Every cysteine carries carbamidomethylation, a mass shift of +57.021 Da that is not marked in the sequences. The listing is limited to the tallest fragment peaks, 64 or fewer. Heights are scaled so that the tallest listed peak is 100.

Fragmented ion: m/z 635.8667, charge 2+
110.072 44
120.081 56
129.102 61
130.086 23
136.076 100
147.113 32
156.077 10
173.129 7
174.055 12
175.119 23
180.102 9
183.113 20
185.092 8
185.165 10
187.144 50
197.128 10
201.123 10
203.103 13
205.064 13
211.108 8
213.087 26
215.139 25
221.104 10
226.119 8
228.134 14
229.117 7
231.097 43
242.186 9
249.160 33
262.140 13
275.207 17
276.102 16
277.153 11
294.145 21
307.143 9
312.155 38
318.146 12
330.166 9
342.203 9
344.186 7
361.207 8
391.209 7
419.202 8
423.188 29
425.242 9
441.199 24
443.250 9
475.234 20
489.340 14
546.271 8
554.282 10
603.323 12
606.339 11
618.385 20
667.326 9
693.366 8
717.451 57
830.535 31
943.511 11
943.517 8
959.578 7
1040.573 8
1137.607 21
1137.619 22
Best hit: [Gln->pyro-Glu]-QVTEIVETLKK (confidence 99%)
PTMs: cyclisation to pyroglutamate on the N-terminus
Molecular formula: C57H99N13O19
Precursor mass error: +0.7 ppm
Bonds covered: 8 of 10
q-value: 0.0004
Assignments: y1 147.113, y2 275.207, y4 489.340, y5 618.385, y6 717.451, y7 830.535, y8 959.578, b2 211.108, b3 312.155, b4 441.199, b5 554.282, y1-H2O 129.102, y1-NH3 130.086, b3-H2O 294.145, b4-H2O 423.188, a2 183.113, int VTE 330.166, int EIV 342.203, int VTEI 443.250

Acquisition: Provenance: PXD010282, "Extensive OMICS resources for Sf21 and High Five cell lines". The study covers Spodoptera frugiperda and Trichoplusia ni. The sample: strain: Sf21; material: cells; extract: tryptic peptides, high pH reversed-phase prefractionated; method: MaxQuant Andromeda peak list, HCD FTMS. Digestion was done with trypsin. Fragment m/z values are singly charged equivalents where a charge could be assigned, and as recorded otherwise.